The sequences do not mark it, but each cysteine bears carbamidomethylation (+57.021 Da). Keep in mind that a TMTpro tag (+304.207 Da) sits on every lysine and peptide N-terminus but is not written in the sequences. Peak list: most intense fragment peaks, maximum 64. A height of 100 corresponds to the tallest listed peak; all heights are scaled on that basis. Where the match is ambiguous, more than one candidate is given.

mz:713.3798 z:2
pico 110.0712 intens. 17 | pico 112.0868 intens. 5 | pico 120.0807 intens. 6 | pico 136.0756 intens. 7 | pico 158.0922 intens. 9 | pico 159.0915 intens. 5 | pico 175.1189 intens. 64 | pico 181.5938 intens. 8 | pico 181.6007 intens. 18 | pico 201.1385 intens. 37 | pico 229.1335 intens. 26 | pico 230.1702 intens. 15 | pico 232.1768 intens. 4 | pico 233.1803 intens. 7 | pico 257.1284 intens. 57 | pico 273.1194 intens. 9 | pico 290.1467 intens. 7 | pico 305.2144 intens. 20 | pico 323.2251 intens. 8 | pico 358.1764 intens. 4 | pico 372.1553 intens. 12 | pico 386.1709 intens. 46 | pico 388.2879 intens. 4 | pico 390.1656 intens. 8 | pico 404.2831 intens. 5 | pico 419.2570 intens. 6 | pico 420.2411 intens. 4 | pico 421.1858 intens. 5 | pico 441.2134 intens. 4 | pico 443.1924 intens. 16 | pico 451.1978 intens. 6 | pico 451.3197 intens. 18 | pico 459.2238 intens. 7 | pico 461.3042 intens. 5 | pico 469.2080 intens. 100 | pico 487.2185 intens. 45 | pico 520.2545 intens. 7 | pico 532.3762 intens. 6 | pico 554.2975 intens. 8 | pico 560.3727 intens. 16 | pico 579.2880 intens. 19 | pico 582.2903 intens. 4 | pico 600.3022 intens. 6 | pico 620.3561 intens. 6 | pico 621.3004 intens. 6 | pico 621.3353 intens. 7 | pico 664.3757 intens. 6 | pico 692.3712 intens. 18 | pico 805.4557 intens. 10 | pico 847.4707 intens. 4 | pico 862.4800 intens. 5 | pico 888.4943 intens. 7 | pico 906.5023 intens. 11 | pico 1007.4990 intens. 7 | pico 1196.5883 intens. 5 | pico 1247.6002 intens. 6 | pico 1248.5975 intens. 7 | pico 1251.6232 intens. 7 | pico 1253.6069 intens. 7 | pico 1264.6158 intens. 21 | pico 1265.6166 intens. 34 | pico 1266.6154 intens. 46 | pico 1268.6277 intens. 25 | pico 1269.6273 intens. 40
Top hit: NCLLTVMDR (confidence 99%)
Mods: only the fixed ones
Formula: C53[13C]7H105N15[15N]2O18S2
Theoretical neutral mass: 1424.7440 Da
Backbone bonds with an ion: 8 of 8
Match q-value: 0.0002
Protein: Thyroid hormone-inducible hepatic protein (Thrsp, Q62264)
Species: Mus musculus
Order not fixed by the main ion series: none
Fragment matches: 175.1189: y1 | 290.1467: y2 | 421.1858: y3 | 520.2545: y4 | 621.3004: y5 | 847.4707: y7 | 1007.4990: y8 | 419.2570: b1 | 579.2880: b2 | 692.3712: b3 | 805.4557: b4 | 906.5023: b5 | 158.0922: y1-NH3 | 273.1194: y2-NH3 | 888.4943: b5-H2O | 664.3757: a3 | 112.0868: immonium R-NH3 | 305.2144: cleaved tag

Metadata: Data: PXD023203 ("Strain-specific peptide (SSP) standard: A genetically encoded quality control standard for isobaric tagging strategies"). Sample species: Mus musculus. Conditions of this sample: material: liver; mixed channels: liver from 8 mouse strains (129S1/SvImJ, A/J, C57BL/6J, CAST/EiJ, NOD/ShiLtJ, NZO/HlLtJ, PWK/PhJ, WSB/EiJ). The digest was prepared with trypsin. These are HCD spectra acquired on Orbitrap Eclipse.